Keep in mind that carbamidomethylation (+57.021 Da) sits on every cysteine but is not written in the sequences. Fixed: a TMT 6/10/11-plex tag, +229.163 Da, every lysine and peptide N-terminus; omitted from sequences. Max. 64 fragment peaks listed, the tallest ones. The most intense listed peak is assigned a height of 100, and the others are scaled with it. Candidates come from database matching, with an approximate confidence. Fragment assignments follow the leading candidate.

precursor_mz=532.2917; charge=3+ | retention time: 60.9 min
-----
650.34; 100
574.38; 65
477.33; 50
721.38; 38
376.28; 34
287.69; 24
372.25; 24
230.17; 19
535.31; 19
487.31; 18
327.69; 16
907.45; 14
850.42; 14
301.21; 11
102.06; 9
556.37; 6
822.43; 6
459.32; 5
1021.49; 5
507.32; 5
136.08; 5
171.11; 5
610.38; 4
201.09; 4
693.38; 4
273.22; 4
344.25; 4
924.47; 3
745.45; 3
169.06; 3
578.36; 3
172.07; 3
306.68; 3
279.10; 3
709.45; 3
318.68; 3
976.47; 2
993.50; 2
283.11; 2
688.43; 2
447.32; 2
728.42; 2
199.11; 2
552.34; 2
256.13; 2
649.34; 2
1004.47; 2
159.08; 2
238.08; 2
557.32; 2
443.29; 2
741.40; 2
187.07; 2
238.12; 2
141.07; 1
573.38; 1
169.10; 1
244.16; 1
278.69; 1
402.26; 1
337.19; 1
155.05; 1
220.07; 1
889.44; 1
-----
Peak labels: y1 (376.28), y2 (477.33), y3 (574.38), y3 2+ (287.69), y4 (688.43), y5 (745.45), b1 (301.21), b2 (372.25), b3 (535.31), b4 (650.34), b5 (721.38), b6 (850.42), b7 (907.45), b8 (1021.49), y2-H2O (459.32), y3-H2O (556.37), y3-H2O 2+ (278.69), y5-NH3 (728.42), b7-H2O (889.44), b8-NH3 (1004.47), a1 (273.22), a2 (344.25), a3 (507.32), a5 (693.38), a6 (822.43), a8 (993.50), internal DA-CO (159.08), internal PT-CO (171.11), internal GN (172.07), internal DA (187.07), internal PT (199.11), internal AE (201.09), internal YD (279.10), imm. E (102.06), imm. Y (136.08), whole tag (230.17)
Candidate peptides: {"AAYDAEGNPTK": 0.99}
Monoisotopic mass: 1593.8404 Da; Error: +8.0 ppm; Protein match: Glycine--tRNA ligase beta subunit (glyS, B8FUJ0); Location: 78-88; Protein's organism: Desulfitobacterium hafniense; Order not shown by the fragments: none

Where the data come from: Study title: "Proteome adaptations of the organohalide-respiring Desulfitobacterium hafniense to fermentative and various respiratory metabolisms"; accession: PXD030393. The sample was prepared from Desulfitobacterium hafniense DCB-2. Conditions of this sample: strain: DCB-2; material: cells; extract: OFF-Gel peptide fraction; fraction: 01. The digestion used trypsin. Note that the data were acquired on Orbitrap Fusion Lumos with HCD fragmentation.